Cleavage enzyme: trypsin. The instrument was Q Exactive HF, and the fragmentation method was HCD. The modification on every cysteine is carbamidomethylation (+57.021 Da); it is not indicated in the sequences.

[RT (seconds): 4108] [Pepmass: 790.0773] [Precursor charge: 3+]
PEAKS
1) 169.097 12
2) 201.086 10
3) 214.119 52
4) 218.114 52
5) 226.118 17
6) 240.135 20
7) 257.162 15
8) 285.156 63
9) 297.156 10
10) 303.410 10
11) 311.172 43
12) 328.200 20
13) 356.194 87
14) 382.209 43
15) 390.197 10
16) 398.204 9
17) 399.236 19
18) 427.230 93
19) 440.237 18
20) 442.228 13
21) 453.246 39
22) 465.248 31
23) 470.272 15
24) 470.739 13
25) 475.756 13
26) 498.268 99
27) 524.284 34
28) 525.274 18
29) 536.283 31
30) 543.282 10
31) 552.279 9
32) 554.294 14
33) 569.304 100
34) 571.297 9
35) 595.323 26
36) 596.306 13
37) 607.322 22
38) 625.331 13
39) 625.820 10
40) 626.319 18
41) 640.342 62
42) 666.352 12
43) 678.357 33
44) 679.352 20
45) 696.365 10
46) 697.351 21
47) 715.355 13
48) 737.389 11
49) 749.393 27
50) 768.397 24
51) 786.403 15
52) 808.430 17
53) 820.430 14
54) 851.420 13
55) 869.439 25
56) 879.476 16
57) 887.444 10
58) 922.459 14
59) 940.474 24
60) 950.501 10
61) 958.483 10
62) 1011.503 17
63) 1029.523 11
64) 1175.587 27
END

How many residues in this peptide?
29 amino acid residues.

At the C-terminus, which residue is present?
That is glutamine (Q).

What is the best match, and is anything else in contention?
1. AAAAAAAAAPAAAATAPTTAATTAATAAQ (prob. 0.99)

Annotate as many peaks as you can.
218.114: y2, 390.197: y4, 1175.587: y13, 214.119: b3, 285.156: b4, 356.194: b5, 427.230: b6, 498.268: b7, 569.304: b8, 640.342: b9, 737.389: b10, 808.430: b11, 879.476: b12, 950.501: b13, 201.086: y2-NH3, 257.162: a4, 328.200: a5, 399.236: a6, 470.272: a7, 169.097: int. AP, 240.135: int. AAP, 311.172: int. AAAP, 382.209: int. PAAAA, 442.228: int. PTTAA

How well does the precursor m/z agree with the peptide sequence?
From the calculated m/z, 790.0749, an error of +3.0 ppm follows.